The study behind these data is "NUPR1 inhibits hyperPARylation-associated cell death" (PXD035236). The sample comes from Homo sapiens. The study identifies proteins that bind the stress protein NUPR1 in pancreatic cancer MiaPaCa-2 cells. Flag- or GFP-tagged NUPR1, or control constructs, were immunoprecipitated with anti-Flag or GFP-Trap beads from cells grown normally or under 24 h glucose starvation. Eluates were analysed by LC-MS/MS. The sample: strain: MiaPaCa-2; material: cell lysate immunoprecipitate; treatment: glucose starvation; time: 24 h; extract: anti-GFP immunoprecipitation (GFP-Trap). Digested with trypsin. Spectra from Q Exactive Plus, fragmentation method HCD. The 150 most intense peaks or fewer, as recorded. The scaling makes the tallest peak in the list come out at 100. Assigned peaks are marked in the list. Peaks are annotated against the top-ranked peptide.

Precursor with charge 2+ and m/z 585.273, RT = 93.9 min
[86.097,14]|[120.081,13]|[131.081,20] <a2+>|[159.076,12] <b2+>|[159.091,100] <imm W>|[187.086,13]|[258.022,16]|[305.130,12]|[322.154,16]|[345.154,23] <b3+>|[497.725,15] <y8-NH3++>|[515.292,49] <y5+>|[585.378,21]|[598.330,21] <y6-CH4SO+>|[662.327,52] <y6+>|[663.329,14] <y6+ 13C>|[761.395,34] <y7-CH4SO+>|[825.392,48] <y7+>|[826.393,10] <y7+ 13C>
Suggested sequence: SAWYM(+15.99)GPVSR
Estimated confidence: good, 90%
Elemental formula: C52H76N14O15S
Theoretical neutral mass: 1168.5335 Da
Share of listed intensity explained: 79%
Bonds covered: 4 of 9
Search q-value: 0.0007
Observed mass: 1168.531 Da
Stretches of unproven order: S1-A2, G6-R10